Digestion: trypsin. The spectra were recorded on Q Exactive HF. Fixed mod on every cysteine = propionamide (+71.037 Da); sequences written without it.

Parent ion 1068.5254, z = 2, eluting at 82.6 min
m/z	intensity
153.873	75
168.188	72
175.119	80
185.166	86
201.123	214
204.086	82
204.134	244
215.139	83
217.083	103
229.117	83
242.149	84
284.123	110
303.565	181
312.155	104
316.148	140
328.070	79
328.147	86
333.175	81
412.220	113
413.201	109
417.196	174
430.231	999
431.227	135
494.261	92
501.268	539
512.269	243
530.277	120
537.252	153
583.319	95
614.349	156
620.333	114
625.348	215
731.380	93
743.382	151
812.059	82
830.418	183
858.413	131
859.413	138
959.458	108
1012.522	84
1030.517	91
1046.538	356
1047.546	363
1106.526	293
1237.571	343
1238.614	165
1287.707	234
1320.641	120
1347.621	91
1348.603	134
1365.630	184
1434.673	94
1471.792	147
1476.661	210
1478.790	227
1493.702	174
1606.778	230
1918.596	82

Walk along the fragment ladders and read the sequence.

Precursor m/z 1068.5254, charge 2+, neutral mass 2135.036 Da.

y ions read from the C-terminal end; the starting point is water plus a proton (19.018):
y2 204.134: +185.116 = a gap (could be G + K, in either order)
y3 333.175: +129.041 = E
y4 430.231: +97.056 = P
y5 501.268: +71.037 = A
y6 614.349: +113.081 = L/I
y7 743.382: +129.033 = E
y8 830.418: +87.036 = S
y9 959.458: +129.040 = E
y10 1106.526: +147.068 = F
y11 1237.571: +131.045 = M
y12 1365.630: +128.059 = Q
y13 1493.702: +128.072 = Q
y14 1606.778: +113.076 = L/I
The last y ion falls 529.27 short of MH+, which corresponds to unidentified residues

b ions: N-terminus first, starting mass one proton (1.007):
b2 201.123: +200.116 = a gap (could be L/I + S, or T + V, in either order)
b3 316.148: +115.025 = D
b4 417.196: +101.048 = T
b5 530.277: +113.081 = L/I
b ion 1030.517: +500.240 = unidentified residues

From these steps alone: [200.116 Da]DTLLQQMFESELAPE[185.116 Da]. Each L may be isoleucine.

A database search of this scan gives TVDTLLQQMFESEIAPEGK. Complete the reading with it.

200.116: TV, 200.116 by calculation
185.116: GK, 185.116 by calculation
Total: 2135.046 Da calculated, 2135.036 Da from the precursor.

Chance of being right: 0.99
Fragment assignments:
430.231 y4
501.268 y5
1237.571 y11
1106.526 y10
204.134 y2
512.269 b5-H2O
1606.778 y14
625.348 b6-H2O
201.123 b2
1476.661 y13-NH3
1365.630 y12
830.418 y8
1493.702 y13
417.196 b4
614.349 y6
743.382 y7
316.148 b3
1348.603 y12-NH3
530.277 b5
412.220 y4-H2O
284.123 internal PEG
413.201 y4-NH3
959.458 y9
217.083 internal DT
1030.517 b9
1347.621 y12-H2O
1012.522 b9-H2O
242.149 internal LQ
215.139 internal TL
333.175 y3